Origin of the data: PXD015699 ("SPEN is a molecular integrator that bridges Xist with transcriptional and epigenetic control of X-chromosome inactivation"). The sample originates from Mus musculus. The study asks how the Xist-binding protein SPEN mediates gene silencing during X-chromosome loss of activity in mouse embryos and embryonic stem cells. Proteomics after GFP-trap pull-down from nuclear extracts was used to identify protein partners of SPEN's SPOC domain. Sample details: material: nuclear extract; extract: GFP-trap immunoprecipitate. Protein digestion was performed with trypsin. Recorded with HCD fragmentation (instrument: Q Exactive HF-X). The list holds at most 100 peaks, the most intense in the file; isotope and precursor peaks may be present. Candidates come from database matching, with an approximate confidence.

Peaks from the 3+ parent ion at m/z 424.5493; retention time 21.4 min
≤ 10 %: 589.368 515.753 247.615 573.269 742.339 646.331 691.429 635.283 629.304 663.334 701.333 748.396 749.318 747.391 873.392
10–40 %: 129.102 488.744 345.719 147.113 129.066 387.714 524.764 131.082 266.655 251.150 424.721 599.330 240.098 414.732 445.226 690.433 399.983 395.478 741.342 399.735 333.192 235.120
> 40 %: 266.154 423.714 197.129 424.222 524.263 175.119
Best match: (pyro)-QIASDKDARER
Probability correct: 99%
Monoisotopic mass: 1270.6266 Da
Precursor error: -0.4 ppm
Share of listed intensity explained: 46%
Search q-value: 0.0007
Protein match: Nuclear receptor corepressor 1 (Ncor1, Q60974)
Protein's organism: Mus musculus
Neutral mass: 1270.626 Da
Order not fixed by the main ion series: Q1-I2, A8-E10
Peak annotations: y1 175.119 | a2 197.129 | y4 2+ 266.154 | y4 2+ isotope 266.655 | y6 2+ 387.714 | y7 2+ 445.226 | y8 2+ 488.744 | y9-NH3 2+ 515.753 | y9 2+ 524.263 | y9 2+ isotope 524.764 | y5-NH3 629.304 | y5 646.331 | b7 741.342 | b7 isotope 742.339